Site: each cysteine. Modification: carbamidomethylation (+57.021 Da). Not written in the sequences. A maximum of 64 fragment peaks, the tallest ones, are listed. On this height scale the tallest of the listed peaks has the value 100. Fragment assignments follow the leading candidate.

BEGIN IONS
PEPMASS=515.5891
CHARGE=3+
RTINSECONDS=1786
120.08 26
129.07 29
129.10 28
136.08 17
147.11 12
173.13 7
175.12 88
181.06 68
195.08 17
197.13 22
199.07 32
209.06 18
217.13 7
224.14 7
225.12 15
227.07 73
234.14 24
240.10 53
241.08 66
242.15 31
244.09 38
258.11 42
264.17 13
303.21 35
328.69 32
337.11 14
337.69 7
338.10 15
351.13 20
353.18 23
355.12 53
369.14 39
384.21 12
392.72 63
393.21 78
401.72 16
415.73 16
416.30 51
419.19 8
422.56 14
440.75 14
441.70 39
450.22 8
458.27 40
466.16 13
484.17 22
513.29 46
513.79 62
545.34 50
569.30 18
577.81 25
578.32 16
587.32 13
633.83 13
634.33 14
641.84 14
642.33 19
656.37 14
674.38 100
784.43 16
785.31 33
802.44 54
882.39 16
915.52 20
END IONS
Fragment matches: y1 175.12 | b2-18 227.07 | internal-QE-18 240.10 | internal-QL 242.15 | internal-DQ 244.09 | internal-QE 258.11 | y4-18(2+) 264.17 | y2 303.21 | y5-18(2+) 328.69 | y5(2+) 337.69 | b3-18 355.12 | y6-18(2+) 392.72 | y6-17(2+) 393.21 | y6(2+) 401.72 | y3 416.30 | y7(2+) 458.27 | b4-18 484.17 | y8-18(2+) 513.29 | y8-17(2+) 513.79 | y4 545.34 | y9-18(2+) 577.81 | y10-18(2+) 641.84 | y10-17(2+) 642.33 | y5-18 656.37 | y5 674.38 | y6-18 784.43 | y6 802.44 | y7 915.52
Leading candidate: EDQEQLQEEIKR
Conf.: confident
Not ruled out: none close
Modified residues: none
Precursor mass error: -1.5 ppm
Explained intensity: 61%
Species: Homo sapiens
Neutral mass: 1543.745 Da

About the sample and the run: The sample is from Homo sapiens. Proteins were subjected to digestion with trypsin. These are HCD spectra.